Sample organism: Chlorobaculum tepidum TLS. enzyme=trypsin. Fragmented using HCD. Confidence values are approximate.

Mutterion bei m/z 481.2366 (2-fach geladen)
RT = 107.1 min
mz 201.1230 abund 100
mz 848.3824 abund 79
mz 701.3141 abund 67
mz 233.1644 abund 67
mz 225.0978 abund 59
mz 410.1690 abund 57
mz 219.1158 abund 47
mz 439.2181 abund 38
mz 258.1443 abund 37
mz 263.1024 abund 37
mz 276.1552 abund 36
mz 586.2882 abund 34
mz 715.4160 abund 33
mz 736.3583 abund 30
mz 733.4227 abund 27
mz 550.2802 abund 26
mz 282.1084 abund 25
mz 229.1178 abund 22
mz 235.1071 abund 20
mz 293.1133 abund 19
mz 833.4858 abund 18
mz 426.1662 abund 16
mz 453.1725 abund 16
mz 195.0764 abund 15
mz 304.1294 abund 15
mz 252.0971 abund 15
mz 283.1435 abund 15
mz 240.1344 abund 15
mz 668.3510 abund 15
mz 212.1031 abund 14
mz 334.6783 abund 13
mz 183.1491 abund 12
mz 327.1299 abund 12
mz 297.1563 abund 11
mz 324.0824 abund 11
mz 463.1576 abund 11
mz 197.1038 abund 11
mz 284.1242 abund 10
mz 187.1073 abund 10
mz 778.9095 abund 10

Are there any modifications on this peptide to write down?
Modifications to report: none.

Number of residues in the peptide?
7 amino acid residues.

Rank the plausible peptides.
* IFDFYEK - 0.99

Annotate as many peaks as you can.
233.1644 a2
258.1443 y2-H2O
276.1552 y2
410.1690 internal FDF
426.1662 internal DFY
439.2181 y3
586.2882 y4
701.3141 y5
848.3824 y6